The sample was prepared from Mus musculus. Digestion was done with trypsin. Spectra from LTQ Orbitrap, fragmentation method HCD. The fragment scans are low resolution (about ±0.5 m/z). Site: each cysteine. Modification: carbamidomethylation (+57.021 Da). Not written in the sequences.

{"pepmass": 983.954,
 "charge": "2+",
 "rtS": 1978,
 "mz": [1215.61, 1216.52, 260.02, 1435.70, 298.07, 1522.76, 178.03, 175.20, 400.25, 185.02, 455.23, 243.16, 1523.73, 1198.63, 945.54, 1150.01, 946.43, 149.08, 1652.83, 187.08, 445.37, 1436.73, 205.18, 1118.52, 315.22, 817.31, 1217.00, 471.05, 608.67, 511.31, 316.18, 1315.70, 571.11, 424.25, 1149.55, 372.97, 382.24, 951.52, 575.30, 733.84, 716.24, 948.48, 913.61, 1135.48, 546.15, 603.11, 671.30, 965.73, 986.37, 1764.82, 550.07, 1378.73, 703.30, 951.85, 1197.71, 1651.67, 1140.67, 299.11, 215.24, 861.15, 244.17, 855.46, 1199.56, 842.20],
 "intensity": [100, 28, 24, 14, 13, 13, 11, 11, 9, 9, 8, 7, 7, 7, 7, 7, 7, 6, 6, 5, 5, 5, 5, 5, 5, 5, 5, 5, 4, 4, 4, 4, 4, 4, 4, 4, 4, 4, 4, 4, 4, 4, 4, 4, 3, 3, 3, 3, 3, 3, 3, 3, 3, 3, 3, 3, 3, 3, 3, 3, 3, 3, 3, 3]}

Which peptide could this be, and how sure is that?
TTLESGYPTAENQAEAER
Probability correct: 99%
Runners-up: -

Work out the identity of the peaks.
{"y1 or a2": 175.20, "b2-H2O": 185.02, "b3-H2O": 298.07, "b4": 445.37, "y5": 575.30, "y6": 703.30, "y8": 946.43, "y10": 1118.52, "y11-H2O": 1197.71, "y11-NH3": 1198.63, "y11-NH3 M+1": 1199.56, "y11": 1215.61, "y11 M+1": 1216.52, "y12": 1378.73, "y13": 1435.70, "y13 M+1": 1436.73, "y14": 1522.76, "y14 M+1": 1523.73, "y15": 1651.67}